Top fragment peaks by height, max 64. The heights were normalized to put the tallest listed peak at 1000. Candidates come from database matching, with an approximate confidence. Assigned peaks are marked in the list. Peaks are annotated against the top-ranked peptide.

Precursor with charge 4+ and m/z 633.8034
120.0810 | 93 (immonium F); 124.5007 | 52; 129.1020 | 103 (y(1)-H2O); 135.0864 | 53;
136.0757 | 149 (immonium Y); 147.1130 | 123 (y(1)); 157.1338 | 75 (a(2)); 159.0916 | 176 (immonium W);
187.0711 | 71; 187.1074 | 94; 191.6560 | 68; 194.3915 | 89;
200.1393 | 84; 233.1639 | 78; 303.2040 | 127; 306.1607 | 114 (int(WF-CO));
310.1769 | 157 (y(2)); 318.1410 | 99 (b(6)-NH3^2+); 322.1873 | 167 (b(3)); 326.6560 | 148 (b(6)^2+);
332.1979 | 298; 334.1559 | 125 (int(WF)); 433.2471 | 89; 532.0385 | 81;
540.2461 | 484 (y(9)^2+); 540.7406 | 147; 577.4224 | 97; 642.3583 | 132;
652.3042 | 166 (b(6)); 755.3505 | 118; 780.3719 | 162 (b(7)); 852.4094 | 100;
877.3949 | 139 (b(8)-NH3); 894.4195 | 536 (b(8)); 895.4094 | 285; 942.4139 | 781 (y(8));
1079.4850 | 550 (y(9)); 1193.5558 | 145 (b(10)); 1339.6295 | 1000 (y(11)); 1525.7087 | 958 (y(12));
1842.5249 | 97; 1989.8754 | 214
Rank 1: AIHSQDQNLWFLHSTNSNEYK
Probability correct: 0.99
Lower-ranked matches: n/a
Modified residues: none
Elemental formula: C112H162N32O36
Calculated mass: 2531.1829 Da
Explained intensity: 73%
Bonds covered: 10 of 20
Protein match: YLP motif-containing protein 1-like isoform X1 (LOC113503332, A0A7E5WJX2)
Species: Trichoplusia ni
Measured neutral mass: 2531.184 Da

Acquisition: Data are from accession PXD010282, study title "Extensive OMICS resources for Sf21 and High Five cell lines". Species listed for the study: Spodoptera frugiperda and Trichoplusia ni. Experimental condition: strain: High Five; material: cells; extract: tryptic peptides, high pH reversed-phase prefractionated; method: MaxQuant Andromeda peak list, HCD FTMS. The peptides result from digestion with trypsin. Note that fragments of known charge are reported as if singly charged.